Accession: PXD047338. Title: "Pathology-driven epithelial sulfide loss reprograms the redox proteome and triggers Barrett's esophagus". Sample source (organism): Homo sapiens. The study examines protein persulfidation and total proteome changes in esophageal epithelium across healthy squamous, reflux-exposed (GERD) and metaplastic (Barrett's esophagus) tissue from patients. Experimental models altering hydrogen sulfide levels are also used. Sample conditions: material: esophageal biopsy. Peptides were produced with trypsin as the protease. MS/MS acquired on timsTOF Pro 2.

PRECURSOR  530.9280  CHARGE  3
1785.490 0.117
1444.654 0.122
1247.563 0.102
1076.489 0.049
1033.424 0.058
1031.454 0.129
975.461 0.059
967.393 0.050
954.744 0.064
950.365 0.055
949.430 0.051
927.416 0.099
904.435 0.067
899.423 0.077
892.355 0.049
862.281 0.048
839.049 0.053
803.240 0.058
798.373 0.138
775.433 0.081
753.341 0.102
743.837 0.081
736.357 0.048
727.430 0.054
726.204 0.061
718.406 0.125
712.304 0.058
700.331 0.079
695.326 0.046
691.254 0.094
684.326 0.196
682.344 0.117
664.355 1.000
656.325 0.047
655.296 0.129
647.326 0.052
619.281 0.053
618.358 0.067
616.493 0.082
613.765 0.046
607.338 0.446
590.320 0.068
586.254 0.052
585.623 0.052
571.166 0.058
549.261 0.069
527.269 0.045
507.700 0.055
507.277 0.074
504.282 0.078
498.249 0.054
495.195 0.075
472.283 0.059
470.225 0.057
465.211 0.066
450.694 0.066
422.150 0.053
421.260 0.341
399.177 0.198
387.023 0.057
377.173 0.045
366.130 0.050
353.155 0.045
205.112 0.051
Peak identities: b3 = 399.18 | y3 = 421.26 | b4 = 498.25 | y4-NH3 = 590.32 | y4 = 607.34 | y5-NH3 = 647.33 | y10-H2O^2 = 656.33 | y5 = 664.36 | b5 = 684.33 | b6 = 798.37 | a7 = 899.42 | b7 = 927.42 | y8-NH3 = 1076.49
Proposed peptide: NFHVWNEGWFVR (confident)
Modifications: none
Formula: C77H99N21O17
Calculated mass: 1589.7528 Da
Precursor mass error: +5.9 ppm
Intensity explained: 44%
From protein: Protein-glutamine gamma-glutamyltransferase E (TGM3, Q08188)
Position in protein: 329-340
Protein's organism: Homo sapiens
Peptide ends: one end was not made by the enzyme
Order taken from the database: N1-H3, F10-R12